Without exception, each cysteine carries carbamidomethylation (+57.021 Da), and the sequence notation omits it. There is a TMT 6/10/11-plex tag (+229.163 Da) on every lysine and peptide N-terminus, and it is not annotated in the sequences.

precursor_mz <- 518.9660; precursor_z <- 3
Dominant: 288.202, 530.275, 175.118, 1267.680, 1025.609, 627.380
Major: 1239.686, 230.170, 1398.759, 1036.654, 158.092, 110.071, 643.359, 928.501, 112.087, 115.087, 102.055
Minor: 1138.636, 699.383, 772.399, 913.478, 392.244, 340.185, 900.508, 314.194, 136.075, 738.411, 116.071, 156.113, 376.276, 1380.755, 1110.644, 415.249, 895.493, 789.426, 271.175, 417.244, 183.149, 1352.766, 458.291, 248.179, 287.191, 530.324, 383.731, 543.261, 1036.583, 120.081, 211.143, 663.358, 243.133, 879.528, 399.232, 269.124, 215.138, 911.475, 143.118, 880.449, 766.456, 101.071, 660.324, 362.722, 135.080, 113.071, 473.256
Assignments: 101.071 Imm-Q, 102.055 Imm-E, 112.087 Imm-R-NH3, 158.092 y1-NH3, 175.118 y1, 183.149 internal PL-CO, 211.143 internal PL, 215.138 internal LE-CO, 230.170 whole tag, 243.133 internal LE, 271.175 y2-NH3, 287.191 b1, 288.202 y2, 314.194 y5 2+, 340.185 internal PLE, 383.731 y6-NH3 2+, 392.244 y6 2+, 399.232 y3-H2O, 415.249 b2, 417.244 y3, 530.275 b3, 530.324 y4, 627.380 y5, 643.359 b4, 766.456 y6-NH3, 772.399 b5, 895.493 y7-NH3, 900.508 a6, 911.475 b6-NH3, 928.501 b6, 1025.609 y8, 1110.644 a8, 1138.636 b8, 1239.686 a9, 1267.680 b9, 1352.766 a10, 1380.755 b10
Candidate: GQDLERPLELR, probability 0.99
Modifications: only the fixed ones; Molecular formula: C64[13C]4H116N19[15N]O21; Theoretical neutral mass: 1553.8728 Da; Explained intensity: 77%; Cleavages seen: 10 of 10; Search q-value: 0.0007; Protein match: Desmoglein-1 (DSG1, Q02413); Specificity: one end was not made by the enzyme

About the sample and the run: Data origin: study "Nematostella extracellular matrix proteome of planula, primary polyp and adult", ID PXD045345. organism=Nematostella vectensis. Sample details: material: decellularized mesoglea (extracellular matrix). The protease used was trypsin. Data acquired on Q Exactive.